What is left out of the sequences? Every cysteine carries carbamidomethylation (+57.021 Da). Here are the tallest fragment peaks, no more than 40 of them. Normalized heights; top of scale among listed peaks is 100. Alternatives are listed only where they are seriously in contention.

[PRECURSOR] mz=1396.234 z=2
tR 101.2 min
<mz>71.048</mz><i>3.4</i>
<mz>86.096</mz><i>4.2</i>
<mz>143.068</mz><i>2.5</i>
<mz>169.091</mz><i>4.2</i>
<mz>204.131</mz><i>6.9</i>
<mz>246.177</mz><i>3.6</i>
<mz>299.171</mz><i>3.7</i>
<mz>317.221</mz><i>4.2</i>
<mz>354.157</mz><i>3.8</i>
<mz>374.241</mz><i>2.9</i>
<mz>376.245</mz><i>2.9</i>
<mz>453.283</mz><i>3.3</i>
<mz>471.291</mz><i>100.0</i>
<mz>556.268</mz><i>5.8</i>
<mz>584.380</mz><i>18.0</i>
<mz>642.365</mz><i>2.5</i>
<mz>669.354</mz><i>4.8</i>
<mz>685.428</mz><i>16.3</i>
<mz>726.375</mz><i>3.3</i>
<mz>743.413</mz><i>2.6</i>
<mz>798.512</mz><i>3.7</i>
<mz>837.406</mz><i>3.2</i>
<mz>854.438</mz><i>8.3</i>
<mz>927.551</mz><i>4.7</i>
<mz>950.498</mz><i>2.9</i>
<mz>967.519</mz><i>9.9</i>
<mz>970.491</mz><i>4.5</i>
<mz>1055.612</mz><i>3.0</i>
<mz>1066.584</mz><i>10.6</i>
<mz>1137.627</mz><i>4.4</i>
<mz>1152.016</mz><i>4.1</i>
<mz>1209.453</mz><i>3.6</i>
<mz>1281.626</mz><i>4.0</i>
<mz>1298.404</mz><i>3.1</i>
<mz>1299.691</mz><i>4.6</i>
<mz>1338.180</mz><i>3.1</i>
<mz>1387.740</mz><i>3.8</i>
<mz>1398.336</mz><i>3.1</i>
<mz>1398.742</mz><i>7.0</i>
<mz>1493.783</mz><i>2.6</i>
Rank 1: NALEQLGQIVADQLENGAEITLPGIGK
Estimated probability: 99%
Modifications: none
Intensity explained: 78%
Bonds covered: 18 of 26
Precursor neutral mass: 2790.453 Da
Order taken from the database: N1-L3, E4-Q5, D12-L14, E15-N16, G17-A18, G26-K27
Fragment matches: Imm-L/I = 86.096, y2 = 204.131, b3 = 299.171, y3 = 317.221, y4 = 374.241, y5 = 471.291, b5 = 556.268, y6 = 584.380, b6 = 669.354, y7 = 685.428, b7 = 726.375, y8 = 798.512, b8-NH3 = 837.406, b8 = 854.438, y9 = 927.551, b9-NH3 = 950.498, b9 = 967.519, y11 = 1055.612, b10 = 1066.584, b11 = 1137.627, parent-NH3++ = 1387.740, b14 = 1493.783

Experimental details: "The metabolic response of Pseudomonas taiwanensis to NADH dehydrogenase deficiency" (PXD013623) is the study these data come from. This sample is of Pseudomonas taiwanensis origin. Sample conditions: strain: VLB120; material: cells. Proteolytic enzyme: trypsin. The mass spectrometer used for acquisition was 6550 iFunnel Q-TOF LC/MS.